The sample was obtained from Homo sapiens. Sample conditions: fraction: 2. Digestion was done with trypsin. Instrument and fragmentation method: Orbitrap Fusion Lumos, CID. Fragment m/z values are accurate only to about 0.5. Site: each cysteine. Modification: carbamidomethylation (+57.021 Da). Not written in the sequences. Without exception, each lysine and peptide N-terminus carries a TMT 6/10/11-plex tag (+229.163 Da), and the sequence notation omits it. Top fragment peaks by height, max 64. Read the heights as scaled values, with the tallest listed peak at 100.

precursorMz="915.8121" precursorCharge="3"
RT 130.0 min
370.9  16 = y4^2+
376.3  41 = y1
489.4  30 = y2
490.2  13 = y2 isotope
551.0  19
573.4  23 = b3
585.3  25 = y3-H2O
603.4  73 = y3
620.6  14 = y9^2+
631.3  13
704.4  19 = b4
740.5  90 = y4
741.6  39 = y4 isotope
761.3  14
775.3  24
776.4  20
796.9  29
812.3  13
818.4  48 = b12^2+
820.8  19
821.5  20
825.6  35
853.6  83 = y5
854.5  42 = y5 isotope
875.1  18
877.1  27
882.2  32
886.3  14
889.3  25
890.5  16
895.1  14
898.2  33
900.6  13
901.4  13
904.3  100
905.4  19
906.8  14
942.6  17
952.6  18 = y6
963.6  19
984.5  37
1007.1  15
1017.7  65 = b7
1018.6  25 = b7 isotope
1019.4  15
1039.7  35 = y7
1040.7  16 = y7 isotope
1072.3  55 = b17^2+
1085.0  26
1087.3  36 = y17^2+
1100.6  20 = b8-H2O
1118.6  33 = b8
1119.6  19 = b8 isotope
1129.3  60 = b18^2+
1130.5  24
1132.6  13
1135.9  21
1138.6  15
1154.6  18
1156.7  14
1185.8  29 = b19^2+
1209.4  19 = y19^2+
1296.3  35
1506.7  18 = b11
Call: VEDMAELTCLN[+0.9840]EASVLHNLK - strong, 95%
Mods: deamidation on N11
Calculated monoisotopic mass: 2744.4130 Da
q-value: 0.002
Observed mass: 2744.414 Da
Order not shown by the fragments: E2-D3, A5-L7, C9-N11